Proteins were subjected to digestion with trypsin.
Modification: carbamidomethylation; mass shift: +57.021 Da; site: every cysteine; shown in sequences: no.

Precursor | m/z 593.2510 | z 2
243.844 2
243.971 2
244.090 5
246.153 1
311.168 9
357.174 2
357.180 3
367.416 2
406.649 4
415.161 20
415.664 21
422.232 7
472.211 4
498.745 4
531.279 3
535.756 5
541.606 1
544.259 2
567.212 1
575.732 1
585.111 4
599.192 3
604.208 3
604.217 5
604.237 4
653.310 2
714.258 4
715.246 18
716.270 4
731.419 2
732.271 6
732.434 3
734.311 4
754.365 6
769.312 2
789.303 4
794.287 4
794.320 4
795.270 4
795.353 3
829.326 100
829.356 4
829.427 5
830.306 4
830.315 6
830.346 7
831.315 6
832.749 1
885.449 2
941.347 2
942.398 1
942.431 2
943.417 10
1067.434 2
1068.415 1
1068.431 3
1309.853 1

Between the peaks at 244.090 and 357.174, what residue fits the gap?
Delta = 113.084; match: leucine or isoleucine (L/I) (residue mass 113.084).

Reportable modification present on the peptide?
Yes, the peptide bears phosphorylation on Y7.

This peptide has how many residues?
Residue count: 9.

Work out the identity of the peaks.
246.153	y2 +AR
604.217	y4 +DY[Phospho]
732.271	y5 +Q
829.326	y6 +P
415.161	y6²⁺
942.398	y7 +L
244.090	b2 +EN
357.174	b3 +L
714.258	y5-H2O
715.246	y5-NH3
406.649	y6-NH3²⁺
544.259	parent-H3PO4²⁺
415.664	y6²⁺ M+1

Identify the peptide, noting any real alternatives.
1) ENLPQDY[Phospho]AR [99%]

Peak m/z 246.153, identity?
The identity of the m/z 246.153 peak is y2: the last 2 residues (AR), charge 1+.